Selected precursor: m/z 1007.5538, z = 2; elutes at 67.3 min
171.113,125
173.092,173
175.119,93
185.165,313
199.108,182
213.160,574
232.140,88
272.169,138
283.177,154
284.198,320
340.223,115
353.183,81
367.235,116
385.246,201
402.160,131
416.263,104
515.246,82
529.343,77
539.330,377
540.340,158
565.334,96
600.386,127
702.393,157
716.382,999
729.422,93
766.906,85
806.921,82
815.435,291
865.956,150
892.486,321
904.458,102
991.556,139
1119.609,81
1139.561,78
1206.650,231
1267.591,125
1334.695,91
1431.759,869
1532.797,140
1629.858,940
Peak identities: 175.119 y1 +R, 416.263 y3 +LQ, 529.343 y4 +L, 600.386 y5 +A, 729.422 y6 +E, 892.486 y7 +Y, 991.556 y8 +V, 1119.609 y9 +Q, 1206.650 y10 +S, 1334.695 y12 +GA, 1431.759 y13 +P, 716.382 y13++, 1532.797 y14 +T, 766.906 y14++, 1629.858 y15 +P, 815.435 y15++, 865.956 y16++ +T, 213.160 b2 +LV, 284.198 b3 +A, 385.246 b4 +T, 806.921 y15-NH3++, 367.235 b4-H2O, 565.334 b6-H2O, 185.165 a2, 171.113 internal-VA, 173.092 internal-AT, 199.108 internal-TP, 353.183 internal-PTPG
Top candidate: LVATPTPGASQVYEALLQR (confidence 99%)
Modified residues: none
Formula: C90H148N24O28
Matched intensity: 81%
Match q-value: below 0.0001
Protein's organism: Bos taurus
Precursor neutral mass: 2013.093 Da
Order not fixed by the main ion series: L1-V2, G8-A9, L17-Q18

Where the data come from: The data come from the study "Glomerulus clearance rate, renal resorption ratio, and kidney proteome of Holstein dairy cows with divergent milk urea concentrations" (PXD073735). Derived from Bos taurus. Experimental condition: strain: German Holstein; material: kidney cortex and medulla; medium: total mixed ration, 15% crude protein. Enzymatic digestion was performed using trypsin. The peptides were measured on Q Exactive HF.